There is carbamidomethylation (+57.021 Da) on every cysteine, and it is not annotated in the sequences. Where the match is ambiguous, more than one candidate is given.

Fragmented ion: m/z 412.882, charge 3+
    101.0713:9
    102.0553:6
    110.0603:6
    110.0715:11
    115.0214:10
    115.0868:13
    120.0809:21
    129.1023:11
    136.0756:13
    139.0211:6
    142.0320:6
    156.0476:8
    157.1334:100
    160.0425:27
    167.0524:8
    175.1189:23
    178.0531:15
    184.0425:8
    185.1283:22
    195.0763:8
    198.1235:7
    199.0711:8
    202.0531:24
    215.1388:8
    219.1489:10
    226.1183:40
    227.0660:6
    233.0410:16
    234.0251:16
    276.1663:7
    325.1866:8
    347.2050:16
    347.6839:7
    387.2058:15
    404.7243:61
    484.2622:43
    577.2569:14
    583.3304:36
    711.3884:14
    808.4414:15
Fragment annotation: 101.0713 is imm Q; 102.0553 is imm E; 110.0715 is imm H; 157.1334 is a2; 175.1189 is y1; 185.1283 is b2; 198.1235 is internal-PQ-28; 226.1183 is internal-PQ; 276.1663 is y2; 325.1866 is internal-PQV; 347.2050 is y3; 347.6839 is y6-17(2+); 404.7243 is y7(2+); 484.2622 is y4; 583.3304 is y5; 711.3884 is y6; 808.4414 is y7
Rank 1: ALEDPQVHATR [99%]
Explained intensity: 60%; Bonds covered: 8 of 10; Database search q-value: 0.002; Specificity: one end was not made by the enzyme; Order not fixed by the main ion series: A1-L2, E3-D4

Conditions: Species of origin: Macrostomum lignano. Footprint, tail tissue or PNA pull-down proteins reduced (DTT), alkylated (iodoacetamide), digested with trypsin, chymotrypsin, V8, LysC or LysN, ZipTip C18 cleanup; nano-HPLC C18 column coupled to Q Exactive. Recorded for this sample: strain: DV1; material: adhesive footprints. Enzyme used for proteolysis: trypsin. Instrument: Q Exactive, HCD.